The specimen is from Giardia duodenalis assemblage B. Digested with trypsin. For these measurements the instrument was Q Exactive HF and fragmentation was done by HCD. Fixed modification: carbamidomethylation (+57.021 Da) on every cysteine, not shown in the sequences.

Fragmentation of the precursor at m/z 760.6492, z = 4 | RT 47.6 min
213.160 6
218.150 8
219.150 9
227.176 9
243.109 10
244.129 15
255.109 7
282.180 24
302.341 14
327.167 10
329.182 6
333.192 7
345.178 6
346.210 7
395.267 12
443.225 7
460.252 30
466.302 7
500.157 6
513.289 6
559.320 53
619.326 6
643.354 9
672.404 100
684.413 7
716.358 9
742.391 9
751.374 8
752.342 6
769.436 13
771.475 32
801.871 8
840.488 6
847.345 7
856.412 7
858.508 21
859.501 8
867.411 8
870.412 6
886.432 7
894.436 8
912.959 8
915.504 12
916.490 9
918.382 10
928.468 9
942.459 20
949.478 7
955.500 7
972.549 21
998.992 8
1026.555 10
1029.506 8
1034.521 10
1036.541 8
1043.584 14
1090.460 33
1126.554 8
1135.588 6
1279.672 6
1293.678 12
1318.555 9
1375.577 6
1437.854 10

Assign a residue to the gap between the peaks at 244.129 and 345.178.
The match is threonine (T): gap 101.049, residue mass 101.048.

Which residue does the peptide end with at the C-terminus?
Lysine (K)

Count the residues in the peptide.
Peptide length = 29 residues.

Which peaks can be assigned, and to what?
213.160	VI internal
218.150	y2
227.176	LL internal
243.109	NQ internal
244.129	b3
282.180	PAL internal
327.167	b4-H2O
329.182	y3-NH3
345.178	b4
346.210	y3
395.267	PALL internal
443.225	y4-NH3
460.252	y4
466.302	PALLA internal
500.157	CHSD internal
513.289	y10-H2O++
559.320	y5
672.404	y6
752.342	b14++
771.475	y7
801.871	b15++
840.488	y8-H2O
858.508	y8
942.459	b18++
972.549	y9
1026.555	y10-NH3
1034.521	b20++
1043.584	y10
1090.460	b10
1126.554	b22-NH3++
1318.555	b12
1375.577	b13
1437.854	y14

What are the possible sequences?
  TAATFVCHSDPMGKVPALLANSVIVNQAK [0.99]

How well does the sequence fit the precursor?
Using the theoretical m/z of 760.6493, one obtains an error of -0.1 ppm.

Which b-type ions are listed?
b3, b4, b10, b12, b13, b14, b15, b18 and b20.

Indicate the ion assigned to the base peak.
mz=672.404; ion=y6; description=the last 6 residues (IVNQAK), charge 1+

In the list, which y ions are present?
y2, y3, y4, y5, y6, y7, y8, y9, y10 and y14.